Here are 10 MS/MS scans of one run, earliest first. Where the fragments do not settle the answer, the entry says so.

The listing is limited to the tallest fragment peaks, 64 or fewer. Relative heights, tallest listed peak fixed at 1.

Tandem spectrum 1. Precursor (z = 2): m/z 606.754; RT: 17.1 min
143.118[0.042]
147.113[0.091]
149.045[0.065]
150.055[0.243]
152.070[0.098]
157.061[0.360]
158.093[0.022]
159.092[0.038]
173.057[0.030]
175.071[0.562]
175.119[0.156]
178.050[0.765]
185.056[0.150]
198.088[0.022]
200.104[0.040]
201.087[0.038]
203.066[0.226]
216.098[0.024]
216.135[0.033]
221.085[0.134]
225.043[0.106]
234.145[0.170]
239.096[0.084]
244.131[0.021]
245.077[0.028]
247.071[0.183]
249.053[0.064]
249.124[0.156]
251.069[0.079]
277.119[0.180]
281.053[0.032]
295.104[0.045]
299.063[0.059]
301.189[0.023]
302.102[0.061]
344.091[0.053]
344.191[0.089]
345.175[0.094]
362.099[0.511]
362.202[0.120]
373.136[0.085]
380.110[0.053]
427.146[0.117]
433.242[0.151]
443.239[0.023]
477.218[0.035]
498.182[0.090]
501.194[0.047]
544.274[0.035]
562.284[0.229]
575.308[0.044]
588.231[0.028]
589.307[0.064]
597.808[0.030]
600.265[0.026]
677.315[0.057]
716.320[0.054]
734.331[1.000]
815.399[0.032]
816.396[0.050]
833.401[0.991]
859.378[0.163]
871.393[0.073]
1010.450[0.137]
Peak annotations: none made
Best hit: not identified
Neutral mass: 1211.493 Da

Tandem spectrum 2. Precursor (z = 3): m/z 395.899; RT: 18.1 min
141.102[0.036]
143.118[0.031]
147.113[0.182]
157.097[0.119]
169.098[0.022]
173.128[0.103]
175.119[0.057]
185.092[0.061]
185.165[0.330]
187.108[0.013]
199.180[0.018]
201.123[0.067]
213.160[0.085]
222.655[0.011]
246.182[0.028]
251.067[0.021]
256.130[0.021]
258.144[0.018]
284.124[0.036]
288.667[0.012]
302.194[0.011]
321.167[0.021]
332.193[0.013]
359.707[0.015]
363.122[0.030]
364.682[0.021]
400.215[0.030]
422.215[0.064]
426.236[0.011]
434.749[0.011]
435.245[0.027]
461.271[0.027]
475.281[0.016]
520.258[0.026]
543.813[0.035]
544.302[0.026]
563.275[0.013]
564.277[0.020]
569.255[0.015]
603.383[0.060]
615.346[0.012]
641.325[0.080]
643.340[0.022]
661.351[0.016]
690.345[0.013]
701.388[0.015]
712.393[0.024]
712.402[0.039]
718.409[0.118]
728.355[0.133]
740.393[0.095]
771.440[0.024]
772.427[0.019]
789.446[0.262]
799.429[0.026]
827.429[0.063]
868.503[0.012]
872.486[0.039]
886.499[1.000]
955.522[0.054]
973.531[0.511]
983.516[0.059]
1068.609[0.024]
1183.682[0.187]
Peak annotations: none made
Best hit: unidentified
Neutral mass: 1184.675 Da

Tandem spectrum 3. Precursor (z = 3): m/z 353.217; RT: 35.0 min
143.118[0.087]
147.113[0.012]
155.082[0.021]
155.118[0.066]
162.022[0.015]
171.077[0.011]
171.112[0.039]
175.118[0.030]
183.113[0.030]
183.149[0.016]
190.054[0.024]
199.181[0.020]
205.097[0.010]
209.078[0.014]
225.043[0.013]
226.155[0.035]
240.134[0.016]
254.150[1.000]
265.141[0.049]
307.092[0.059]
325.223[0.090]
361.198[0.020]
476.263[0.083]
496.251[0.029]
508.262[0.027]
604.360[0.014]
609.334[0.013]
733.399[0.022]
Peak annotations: none made
Best hit: unidentified
Neutral mass: 1056.629 Da

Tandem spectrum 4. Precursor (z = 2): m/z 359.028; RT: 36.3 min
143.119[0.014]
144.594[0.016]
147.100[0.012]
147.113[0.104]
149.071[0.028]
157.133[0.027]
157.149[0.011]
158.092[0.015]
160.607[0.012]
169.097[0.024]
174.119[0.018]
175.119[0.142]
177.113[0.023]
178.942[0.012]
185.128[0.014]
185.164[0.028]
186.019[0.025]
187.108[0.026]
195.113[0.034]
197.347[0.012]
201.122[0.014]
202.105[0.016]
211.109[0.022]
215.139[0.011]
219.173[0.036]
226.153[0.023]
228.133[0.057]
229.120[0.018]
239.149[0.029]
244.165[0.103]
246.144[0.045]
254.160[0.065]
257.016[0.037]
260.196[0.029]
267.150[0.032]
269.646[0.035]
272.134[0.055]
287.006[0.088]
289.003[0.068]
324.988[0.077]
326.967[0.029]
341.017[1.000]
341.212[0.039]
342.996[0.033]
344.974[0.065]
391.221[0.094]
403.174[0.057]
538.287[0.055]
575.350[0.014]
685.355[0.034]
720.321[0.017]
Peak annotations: none made
Best hit: no peptide assigned
Neutral mass: 716.041 Da

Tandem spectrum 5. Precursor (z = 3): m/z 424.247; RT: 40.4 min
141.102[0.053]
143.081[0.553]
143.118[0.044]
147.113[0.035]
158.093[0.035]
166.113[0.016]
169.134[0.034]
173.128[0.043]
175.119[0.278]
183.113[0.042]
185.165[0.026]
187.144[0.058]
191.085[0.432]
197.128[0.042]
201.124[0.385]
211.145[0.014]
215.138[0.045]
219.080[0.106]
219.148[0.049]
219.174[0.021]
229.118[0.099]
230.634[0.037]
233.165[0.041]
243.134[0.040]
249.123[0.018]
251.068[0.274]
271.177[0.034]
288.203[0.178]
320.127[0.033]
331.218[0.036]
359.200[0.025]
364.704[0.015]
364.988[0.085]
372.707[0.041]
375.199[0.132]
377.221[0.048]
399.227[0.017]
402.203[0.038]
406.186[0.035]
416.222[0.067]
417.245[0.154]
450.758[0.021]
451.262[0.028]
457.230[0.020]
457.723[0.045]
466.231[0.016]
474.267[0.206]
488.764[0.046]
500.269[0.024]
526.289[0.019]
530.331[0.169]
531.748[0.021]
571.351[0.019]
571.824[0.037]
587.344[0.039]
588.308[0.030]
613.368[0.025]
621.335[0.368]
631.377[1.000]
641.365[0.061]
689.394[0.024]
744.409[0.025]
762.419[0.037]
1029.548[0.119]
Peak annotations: y(1)-17 (158.093) | y(2)^2 (166.113) | y(1) (175.119) | y(2) (331.218) | y(6)^2 (377.221) | y(7)^2 (450.758) | y(9)^2 (571.824) | y(8) (1029.548)
Best hit: KIEFPLPDRR (55%)
Neutral mass: 1269.719 Da

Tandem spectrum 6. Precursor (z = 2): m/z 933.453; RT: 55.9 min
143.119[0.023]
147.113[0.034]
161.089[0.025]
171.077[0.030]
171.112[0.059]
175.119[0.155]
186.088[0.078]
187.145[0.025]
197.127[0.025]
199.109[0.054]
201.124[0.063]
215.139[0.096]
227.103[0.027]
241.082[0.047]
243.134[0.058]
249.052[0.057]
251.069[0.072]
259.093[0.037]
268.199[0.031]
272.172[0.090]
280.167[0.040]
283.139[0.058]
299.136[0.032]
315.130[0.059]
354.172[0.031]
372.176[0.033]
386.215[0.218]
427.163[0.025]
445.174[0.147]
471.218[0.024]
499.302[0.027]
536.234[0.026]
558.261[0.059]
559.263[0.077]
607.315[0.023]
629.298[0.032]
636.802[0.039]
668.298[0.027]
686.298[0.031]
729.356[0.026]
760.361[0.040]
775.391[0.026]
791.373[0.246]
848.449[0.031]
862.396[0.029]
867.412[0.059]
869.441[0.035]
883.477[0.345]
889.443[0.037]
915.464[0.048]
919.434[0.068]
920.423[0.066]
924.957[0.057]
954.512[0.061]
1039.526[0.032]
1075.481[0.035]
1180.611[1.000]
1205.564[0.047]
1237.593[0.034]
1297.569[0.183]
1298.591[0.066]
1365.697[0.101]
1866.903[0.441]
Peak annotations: y(1) (175.119) | int(GQ) (186.088) | int(PE-28) (199.109) | a(2) (215.139) | int(PE) (227.103) | int(EE-18) (241.082) | b(2) (243.134) | int(EE) (259.093) | int(GQP) (283.139) | int(EGQ) (315.130) | b(3) (372.176) | y(4) (386.215) | y(5) (499.302) | b(6) (686.298) | y(8) (883.477) | y(9) (954.512) | y(11) (1180.611) | y(13) (1365.697)
Best hit: EIEEGQPEAPWTLPGGR (95%)
Intensity explained: 48%; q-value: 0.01; Neutral mass: 1864.891 Da

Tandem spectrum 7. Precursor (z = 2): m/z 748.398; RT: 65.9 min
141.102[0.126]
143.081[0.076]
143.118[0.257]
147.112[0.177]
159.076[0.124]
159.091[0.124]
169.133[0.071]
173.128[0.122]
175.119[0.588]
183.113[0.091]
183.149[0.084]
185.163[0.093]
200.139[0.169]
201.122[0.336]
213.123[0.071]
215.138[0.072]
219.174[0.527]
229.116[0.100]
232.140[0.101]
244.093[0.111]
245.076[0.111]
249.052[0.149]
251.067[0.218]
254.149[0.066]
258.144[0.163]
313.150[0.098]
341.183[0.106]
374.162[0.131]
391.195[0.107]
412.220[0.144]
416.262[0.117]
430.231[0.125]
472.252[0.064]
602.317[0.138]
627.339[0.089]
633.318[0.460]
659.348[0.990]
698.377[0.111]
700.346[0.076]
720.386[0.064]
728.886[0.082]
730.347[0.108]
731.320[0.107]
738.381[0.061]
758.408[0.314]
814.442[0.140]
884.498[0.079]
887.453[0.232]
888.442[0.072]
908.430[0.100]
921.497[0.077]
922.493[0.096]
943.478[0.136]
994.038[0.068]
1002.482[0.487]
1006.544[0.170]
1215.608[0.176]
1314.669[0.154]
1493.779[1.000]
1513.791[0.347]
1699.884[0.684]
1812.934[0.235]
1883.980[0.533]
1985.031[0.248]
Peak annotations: none made
Best hit: not identified
Neutral mass: 1494.781 Da

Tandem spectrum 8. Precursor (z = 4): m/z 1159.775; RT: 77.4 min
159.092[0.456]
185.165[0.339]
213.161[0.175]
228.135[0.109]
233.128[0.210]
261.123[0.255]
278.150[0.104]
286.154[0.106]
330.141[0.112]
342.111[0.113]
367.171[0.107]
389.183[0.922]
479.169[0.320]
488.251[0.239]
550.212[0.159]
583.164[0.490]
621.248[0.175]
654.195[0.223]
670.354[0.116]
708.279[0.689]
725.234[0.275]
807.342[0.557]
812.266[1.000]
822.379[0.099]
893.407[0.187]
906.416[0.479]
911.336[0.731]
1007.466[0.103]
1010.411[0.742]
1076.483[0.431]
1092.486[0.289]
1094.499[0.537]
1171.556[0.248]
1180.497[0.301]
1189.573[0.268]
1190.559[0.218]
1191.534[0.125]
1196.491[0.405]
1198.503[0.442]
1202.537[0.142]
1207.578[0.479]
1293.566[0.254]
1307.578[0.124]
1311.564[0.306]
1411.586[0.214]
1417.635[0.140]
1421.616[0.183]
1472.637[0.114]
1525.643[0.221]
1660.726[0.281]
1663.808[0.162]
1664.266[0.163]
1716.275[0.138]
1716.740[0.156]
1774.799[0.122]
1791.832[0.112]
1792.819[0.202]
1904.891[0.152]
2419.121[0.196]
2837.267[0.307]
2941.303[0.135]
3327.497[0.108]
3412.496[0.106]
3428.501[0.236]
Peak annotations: none made
Best hit: none found
Neutral mass: 4635.071 Da

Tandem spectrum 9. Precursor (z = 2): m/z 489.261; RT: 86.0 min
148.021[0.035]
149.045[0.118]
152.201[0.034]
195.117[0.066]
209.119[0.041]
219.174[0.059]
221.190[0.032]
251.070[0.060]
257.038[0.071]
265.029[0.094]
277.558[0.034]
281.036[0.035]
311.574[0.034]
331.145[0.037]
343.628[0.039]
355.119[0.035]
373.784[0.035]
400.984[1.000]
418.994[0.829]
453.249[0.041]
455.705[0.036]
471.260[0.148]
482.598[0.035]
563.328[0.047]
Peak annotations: none made
Best hit: no confident match
Neutral mass: 976.507 Da

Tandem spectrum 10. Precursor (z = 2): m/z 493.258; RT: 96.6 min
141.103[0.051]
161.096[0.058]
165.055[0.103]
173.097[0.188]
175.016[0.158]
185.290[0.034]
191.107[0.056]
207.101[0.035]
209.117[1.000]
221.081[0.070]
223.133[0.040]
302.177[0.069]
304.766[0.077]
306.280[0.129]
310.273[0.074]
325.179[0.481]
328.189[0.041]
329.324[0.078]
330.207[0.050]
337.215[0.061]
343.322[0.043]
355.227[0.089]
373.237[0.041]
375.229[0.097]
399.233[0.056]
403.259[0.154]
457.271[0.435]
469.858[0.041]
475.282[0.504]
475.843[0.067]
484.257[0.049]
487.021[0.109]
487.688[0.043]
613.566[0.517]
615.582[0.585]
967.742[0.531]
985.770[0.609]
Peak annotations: none made
Best hit: no confident match
Neutral mass: 984.501 Da

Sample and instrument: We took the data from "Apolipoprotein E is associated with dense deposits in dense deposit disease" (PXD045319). Sample origin: Homo sapiens. Sample conditions: material: laser-microdissected glomeruli (FFPE kidney biopsy); clinical group: C3 glomerulonephritis. Digestion was done with trypsin.